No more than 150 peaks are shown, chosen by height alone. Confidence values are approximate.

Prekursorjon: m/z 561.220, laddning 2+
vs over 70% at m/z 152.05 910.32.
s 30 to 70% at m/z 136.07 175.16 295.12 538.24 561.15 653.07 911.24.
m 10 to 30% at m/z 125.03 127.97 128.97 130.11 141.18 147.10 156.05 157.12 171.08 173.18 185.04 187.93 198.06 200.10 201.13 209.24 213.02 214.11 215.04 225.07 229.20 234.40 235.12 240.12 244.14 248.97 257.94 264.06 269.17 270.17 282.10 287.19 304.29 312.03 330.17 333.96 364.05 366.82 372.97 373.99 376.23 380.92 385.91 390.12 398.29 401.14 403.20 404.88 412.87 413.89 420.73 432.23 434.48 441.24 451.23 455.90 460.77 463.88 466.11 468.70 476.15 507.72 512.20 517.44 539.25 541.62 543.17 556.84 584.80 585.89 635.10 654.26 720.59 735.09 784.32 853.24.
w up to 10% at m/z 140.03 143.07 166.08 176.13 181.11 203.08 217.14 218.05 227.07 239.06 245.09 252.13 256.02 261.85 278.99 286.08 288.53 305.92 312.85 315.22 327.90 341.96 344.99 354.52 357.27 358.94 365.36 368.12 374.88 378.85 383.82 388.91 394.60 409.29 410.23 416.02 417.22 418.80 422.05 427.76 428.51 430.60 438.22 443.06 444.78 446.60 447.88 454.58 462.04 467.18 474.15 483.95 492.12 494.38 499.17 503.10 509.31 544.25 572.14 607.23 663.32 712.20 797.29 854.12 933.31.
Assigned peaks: [(175.16, "y1+ +R"), (451.23, "y3+ +FE"), (538.24, "y4+ +S"), (653.07, "y5+ +D"), (784.32, "y6+ +M"), (171.08, "b2+ +LG"), (383.82, "y6-H2O++"), (853.24, "y7-H3PO4+"), (933.31, "y7-H2O+"), (910.32, "y8-H3PO4+"), (240.12, "b3-H3PO4+"), (143.07, "a2+"), (539.25, "y4+ 13C"), (654.26, "y5+ 13C"), (854.12, "y7-H3PO4+ 13C"), (911.24, "y8-H3PO4+ 13C")]
Interpretation: LGS[Phospho]MDSFER (confidence 99%)
Mods: phosphorylation on S3
Chemical formula: C43H69N12O19PS
Calculated monoisotopic mass: 1120.4260 Da
Intensity explained: 21%
Protein: TBC1 domain family member 4 (Tbc1d4, Q8BYJ6)
Protein positions: 593-601
Precursor neutral mass: 1120.425 Da

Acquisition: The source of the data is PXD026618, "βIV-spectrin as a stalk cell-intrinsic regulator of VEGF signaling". Sampled organism(s): Mus musculus. Sample details: material: endothelial cells; extract: phosphopeptide enrichment, TiO2. MS instrument: Orbitrap Fusion Lumos. Expect fragment mass errors of up to 0.5 m/z.